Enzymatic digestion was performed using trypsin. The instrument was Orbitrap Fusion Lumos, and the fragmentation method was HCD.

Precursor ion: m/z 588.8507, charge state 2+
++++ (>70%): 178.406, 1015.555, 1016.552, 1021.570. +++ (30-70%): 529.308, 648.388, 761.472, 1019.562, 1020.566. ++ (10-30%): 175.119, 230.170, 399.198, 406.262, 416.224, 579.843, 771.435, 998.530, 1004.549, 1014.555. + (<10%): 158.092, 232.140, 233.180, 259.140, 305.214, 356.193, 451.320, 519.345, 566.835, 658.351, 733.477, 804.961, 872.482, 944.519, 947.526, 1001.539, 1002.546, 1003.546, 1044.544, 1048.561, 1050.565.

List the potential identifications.
(+304.21)-TIELPSGR (99%)

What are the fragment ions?
y1-NH3	158.092
y1	175.119
y2	232.140
cleaved tag	305.214
y4-NH3	399.198
b1	406.262
y4	416.224
b2	519.345
y5	529.308
p-H2O++	579.843
b3	648.388
y6	658.351
a4	733.477
b4	761.472
y7	771.435

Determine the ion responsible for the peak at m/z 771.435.
The annotation at m/z 771.435 is y7, which stands for the last 7 residues (IELPSGR), charge 1+.